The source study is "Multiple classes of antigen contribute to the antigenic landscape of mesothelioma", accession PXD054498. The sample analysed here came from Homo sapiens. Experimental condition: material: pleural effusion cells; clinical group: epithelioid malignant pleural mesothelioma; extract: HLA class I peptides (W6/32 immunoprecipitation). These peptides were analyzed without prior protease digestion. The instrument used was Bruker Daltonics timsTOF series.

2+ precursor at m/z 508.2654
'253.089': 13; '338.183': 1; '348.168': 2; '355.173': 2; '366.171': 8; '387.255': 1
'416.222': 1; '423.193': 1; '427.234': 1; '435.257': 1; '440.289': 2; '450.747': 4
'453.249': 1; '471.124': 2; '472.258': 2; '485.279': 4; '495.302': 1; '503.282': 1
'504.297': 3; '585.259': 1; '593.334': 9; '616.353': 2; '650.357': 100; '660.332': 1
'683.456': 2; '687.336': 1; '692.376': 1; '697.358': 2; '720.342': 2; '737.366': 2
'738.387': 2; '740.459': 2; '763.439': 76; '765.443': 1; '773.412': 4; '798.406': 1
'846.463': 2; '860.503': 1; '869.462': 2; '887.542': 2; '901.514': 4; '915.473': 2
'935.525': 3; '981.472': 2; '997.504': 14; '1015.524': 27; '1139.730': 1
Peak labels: 253.089 -> b2+, 338.183 -> a3+, 348.168 -> b3-H2O+, 366.171 -> b3+, 423.193 -> b4+, 435.257 -> y3+, 450.747 -> y8++, 593.334 -> y5+, 650.357 -> y6+, 720.342 -> b7-NH3+, 737.366 -> b7+, 763.439 -> y7+, 1015.524 -> prec+
Peptide: DHIGGTRLF, probability 99%
Modified residues: none
Formula: C45H70N14O13
Calculated monoisotopic mass: 1014.5247 Da
From protein: Protein yippee-like 5 (YPEL5, P62699)
Position in protein: 7-15
Measured neutral mass: 1014.516 Da
Order not shown by the fragments: G5-T6, L8-F9